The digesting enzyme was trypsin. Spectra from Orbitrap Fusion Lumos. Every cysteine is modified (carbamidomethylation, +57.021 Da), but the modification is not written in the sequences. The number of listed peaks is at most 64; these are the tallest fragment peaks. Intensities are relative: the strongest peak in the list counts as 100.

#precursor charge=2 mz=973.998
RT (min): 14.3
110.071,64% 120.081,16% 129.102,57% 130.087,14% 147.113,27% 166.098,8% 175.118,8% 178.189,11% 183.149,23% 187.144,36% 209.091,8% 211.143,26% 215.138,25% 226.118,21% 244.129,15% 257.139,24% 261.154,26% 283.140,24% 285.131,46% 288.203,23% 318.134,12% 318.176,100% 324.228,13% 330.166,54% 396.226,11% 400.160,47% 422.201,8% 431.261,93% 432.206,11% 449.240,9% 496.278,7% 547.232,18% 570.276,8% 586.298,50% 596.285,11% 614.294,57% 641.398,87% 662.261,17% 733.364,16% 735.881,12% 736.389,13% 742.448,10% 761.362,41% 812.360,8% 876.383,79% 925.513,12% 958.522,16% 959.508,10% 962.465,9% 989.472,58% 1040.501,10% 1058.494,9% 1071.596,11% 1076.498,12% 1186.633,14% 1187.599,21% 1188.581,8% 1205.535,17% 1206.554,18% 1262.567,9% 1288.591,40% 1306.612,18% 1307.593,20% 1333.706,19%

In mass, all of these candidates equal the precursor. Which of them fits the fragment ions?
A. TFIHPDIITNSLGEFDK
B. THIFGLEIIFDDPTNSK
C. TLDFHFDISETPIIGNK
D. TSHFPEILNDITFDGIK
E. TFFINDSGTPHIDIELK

C fits best. b and y ions that find a matching peak: 1 for A, 2 for B, 20 for C, 2 for D and 1 for E.

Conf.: 0.99
Annotated peaks:
m/z 318.176: y3
m/z 431.261: y4
m/z 641.398: y6
m/z 876.383: b7
m/z 110.071: imm(H)
m/z 989.472: b8
m/z 614.294: b5
m/z 129.102: y1-18
m/z 330.166: b3
m/z 586.298: a5
m/z 400.160: DFH internal
m/z 761.362: b6
m/z 1288.591: b11-18
m/z 187.144: a2
m/z 147.113: y1
m/z 261.154: y2
m/z 211.143: PI internal
m/z 215.138: b2
m/z 183.149: PI-28 internal
m/z 1333.706: y12
m/z 1306.612: b11
m/z 547.232: DFHF internal
m/z 1205.535: b10
m/z 733.364: a6
m/z 958.522: y9
m/z 120.081: imm(F)
m/z 244.129: y2-17
m/z 1186.633: y11
m/z 130.087: y1-17
m/z 324.228: PII internal
m/z 736.389: y13(2+)+i
m/z 1076.498: b9
m/z 735.881: y13(2+)
m/z 596.285: b5-18
m/z 1071.596: y10
m/z 432.206: FHF internal
m/z 742.448: y7
m/z 1058.494: b9-18